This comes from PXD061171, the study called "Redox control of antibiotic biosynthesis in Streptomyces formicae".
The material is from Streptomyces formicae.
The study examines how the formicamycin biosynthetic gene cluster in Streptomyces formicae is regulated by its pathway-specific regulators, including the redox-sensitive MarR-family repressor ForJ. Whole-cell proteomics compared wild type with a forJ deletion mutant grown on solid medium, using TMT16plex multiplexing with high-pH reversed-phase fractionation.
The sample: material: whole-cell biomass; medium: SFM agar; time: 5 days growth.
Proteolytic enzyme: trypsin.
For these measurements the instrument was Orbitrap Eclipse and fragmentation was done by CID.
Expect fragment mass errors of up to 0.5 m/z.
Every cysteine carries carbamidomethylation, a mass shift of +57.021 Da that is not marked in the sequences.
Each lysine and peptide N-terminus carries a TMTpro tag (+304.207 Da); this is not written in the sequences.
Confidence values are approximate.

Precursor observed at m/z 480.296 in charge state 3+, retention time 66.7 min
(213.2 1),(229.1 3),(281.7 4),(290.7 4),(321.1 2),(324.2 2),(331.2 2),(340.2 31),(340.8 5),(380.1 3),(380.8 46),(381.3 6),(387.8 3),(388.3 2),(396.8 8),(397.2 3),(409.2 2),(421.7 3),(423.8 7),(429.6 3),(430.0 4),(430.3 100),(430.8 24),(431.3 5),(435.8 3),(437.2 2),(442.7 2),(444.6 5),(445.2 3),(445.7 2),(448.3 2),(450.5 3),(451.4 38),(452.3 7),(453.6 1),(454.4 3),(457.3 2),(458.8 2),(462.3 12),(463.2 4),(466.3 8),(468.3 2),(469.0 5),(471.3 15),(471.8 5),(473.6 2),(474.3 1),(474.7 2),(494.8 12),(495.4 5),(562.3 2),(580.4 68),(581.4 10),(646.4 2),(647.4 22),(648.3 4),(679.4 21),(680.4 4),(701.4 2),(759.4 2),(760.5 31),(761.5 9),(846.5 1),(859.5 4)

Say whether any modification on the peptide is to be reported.
Modifications to report: none.

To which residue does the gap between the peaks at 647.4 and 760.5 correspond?
The step is 113.1; leucine or isoleucine (L/I) has residue mass 113.1 and matches it.

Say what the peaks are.
290.7 y2 2+, 340.2 y3 2+, 380.8 b4 2+, 396.8 y4 2+, 430.3 b5 2+, 451.4 y1, 452.3 y1 isotope, 494.8 b6 2+, 580.4 y2, 581.4 y2 isotope, 647.4 b3, 648.3 b3 isotope, 679.4 y3, 680.4 y3 isotope, 760.5 b4, 761.5 b4 isotope, 859.5 b5

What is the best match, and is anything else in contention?
1. DNILVEK [99%]